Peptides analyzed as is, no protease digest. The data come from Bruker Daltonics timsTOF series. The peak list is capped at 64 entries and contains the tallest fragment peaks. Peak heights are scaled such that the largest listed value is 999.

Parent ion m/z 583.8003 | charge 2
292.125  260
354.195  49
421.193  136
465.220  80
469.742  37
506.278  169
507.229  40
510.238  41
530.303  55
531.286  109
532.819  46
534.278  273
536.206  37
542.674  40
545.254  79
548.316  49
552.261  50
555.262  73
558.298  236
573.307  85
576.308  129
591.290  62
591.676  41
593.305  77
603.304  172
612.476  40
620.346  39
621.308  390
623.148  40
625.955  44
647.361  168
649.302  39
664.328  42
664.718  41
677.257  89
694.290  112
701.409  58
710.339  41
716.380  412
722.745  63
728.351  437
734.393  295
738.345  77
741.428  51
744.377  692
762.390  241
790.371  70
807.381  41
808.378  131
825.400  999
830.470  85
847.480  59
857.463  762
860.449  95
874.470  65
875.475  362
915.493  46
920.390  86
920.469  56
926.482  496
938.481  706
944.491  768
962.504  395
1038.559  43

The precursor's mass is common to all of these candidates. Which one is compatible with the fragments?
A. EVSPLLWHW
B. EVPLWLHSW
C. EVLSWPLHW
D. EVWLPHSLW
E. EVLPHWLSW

Option: E; peptide: EVLPHWLSW. Matched b and y fragment ions: 3 for A, 6 for B, 5 for C, 4 for D and 10 for E.

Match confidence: very high, 99%
Assigned peaks: y2 292.125; y4 591.290; y5 728.351; y6 825.400; y7 938.481; y7++ 469.742; b5 576.308; b6 762.390; b7 875.475; b8 962.504; y5-H2O 710.339; y6-H2O 807.381; y7-H2O 920.469; b5-H2O 558.298; b6-H2O 744.377; b7-H2O 857.463; b8-H2O 944.491; a5 548.316; a6 734.393; a7 847.480; int. PHW 421.193; int. LPHW 534.278; int. PHWLS 621.308